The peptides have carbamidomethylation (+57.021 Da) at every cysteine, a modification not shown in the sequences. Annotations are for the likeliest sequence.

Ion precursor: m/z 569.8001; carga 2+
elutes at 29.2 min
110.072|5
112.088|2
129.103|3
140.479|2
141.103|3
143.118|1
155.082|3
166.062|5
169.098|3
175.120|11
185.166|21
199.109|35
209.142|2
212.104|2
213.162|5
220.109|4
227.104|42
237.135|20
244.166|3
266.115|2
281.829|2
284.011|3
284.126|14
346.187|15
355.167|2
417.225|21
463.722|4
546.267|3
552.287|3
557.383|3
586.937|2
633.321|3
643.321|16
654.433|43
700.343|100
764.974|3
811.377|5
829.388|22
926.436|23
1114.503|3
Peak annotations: 112.088 (Imm-R-NH3), 155.082 (internal GP), 175.120 (y1), 185.166 (a2), 199.109 (internal PE-CO), 213.162 (b2), 227.104 (internal PE), 266.115 (internal PEG-H2O), 284.126 (internal PEG), 346.187 (y4), 417.225 (y5), 463.722 (y10++), 546.267 (y6), 643.321 (y7), 700.343 (y8), 811.377 (y9-H2O), 829.388 (y9), 926.436 (y10)
ID: VLPEGPEAGGGR
Est. probability: 99%
Alternatives: none close
Modified residues: none; Molecular formula: C48H79N15O17; Monoisotopic mass: 1137.5778 Da; Explained intensity: 74%; Backbone bonds with an ion: 8 of 11; Taxon: Homo sapiens

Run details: Sample species: Homo sapiens. The digestion used trypsin. Fragmentation | HCD.